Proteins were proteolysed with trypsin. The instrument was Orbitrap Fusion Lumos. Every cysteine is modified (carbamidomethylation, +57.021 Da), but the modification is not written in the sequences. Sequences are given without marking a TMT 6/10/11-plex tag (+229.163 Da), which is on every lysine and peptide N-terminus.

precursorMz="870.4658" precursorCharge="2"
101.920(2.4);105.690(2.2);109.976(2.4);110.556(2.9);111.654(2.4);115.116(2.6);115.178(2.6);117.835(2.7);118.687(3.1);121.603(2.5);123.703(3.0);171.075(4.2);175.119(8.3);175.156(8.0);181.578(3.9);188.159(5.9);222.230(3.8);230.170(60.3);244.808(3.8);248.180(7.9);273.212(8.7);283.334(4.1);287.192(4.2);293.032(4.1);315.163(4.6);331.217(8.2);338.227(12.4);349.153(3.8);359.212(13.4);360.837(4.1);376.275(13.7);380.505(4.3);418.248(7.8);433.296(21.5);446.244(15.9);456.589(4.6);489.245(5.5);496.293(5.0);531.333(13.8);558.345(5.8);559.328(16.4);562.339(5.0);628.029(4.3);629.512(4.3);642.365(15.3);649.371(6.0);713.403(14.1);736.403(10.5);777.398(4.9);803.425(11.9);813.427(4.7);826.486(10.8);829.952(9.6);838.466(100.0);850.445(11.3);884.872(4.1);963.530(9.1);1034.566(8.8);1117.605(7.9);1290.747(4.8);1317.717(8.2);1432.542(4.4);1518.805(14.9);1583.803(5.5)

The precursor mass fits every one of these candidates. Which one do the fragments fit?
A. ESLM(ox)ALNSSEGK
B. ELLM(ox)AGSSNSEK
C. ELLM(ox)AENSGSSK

A - ESLM(ox)ALNSSEGK. Ion types: b and y; matched: 12 for A, 2 for B and 2 for C.

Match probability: 0.99
Peak annotations: 230.170 tag ion | 315.163 int LNS | 331.217 a1 | 359.212 b1 | 376.275 y1 | 418.248 a2 | 433.296 y2 | 446.244 b2 | 531.333 a3 | 559.328 b3 | 562.339 y3 | 642.365 b4-CH4SO | 649.371 y4 | 713.403 b5-CH4SO | 736.403 y5 | 777.398 b5 | 826.486 b6-CH4SO | 838.466 parent-CH4SO++ | 850.445 y6 | 963.530 y7 | 1034.566 y8 | 1117.605 y9-CH4SO | 1317.717 y11-CH4SO